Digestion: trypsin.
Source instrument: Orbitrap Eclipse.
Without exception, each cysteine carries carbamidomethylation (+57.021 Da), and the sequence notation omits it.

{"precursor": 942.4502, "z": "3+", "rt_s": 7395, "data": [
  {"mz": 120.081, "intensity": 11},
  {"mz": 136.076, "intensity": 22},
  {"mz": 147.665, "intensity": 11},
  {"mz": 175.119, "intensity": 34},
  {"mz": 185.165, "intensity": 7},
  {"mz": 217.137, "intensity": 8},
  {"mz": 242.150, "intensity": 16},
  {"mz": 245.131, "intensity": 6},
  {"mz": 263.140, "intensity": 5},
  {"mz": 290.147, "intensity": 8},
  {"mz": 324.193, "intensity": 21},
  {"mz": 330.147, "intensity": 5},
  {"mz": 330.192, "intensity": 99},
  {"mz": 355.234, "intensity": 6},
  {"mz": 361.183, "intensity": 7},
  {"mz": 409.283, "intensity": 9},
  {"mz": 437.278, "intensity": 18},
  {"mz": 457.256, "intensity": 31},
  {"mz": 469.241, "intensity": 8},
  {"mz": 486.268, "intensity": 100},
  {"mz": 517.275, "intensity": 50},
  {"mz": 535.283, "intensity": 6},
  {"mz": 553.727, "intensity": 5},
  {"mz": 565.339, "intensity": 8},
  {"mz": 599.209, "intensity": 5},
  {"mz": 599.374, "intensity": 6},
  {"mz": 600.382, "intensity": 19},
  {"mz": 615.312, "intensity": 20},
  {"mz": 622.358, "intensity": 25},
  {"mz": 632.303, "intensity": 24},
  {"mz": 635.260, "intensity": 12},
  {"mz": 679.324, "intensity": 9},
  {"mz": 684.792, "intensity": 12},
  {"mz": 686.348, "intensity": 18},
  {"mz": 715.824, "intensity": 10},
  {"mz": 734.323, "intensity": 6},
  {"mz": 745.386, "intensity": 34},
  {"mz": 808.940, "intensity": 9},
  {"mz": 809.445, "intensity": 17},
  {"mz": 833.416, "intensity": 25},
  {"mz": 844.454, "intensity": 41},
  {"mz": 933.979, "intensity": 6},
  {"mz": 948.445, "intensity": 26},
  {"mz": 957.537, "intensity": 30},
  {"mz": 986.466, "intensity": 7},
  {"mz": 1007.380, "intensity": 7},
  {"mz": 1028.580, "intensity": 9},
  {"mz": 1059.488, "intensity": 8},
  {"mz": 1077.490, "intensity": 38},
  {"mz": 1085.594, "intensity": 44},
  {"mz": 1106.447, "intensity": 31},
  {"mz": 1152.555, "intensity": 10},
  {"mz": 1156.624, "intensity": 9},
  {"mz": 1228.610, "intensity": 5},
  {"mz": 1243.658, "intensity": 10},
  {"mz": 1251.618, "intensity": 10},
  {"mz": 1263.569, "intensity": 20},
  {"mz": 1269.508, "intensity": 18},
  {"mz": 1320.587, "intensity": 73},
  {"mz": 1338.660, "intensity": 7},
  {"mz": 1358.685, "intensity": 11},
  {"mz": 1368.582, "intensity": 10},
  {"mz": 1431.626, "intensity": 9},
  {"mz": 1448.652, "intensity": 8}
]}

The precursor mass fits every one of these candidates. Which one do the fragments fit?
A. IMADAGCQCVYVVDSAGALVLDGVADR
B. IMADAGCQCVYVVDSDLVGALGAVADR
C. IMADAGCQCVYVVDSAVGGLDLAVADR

Pick A, IMADAGCQCVYVVDSAGALVLDGVADR. Per candidate, the matched b and y ions number 18 for A, 11 for B and 12 for C.

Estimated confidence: high, 99%
Identified fragments: immonium Y at 136.076; y1 at 175.119; a2 at 217.137; GAL internal at 242.150; b2 at 245.131; y2 at 290.147; y3 at 361.183; y5 at 517.275; y6 at 632.303; y7 at 745.386; y8 at 844.454; y9 at 957.537; b9 at 1007.380; y10 at 1028.580; y11 at 1085.594; b10 at 1106.447; y12 at 1156.624; y13 at 1243.658; b11 at 1269.508; y14 at 1358.685; b12 at 1368.582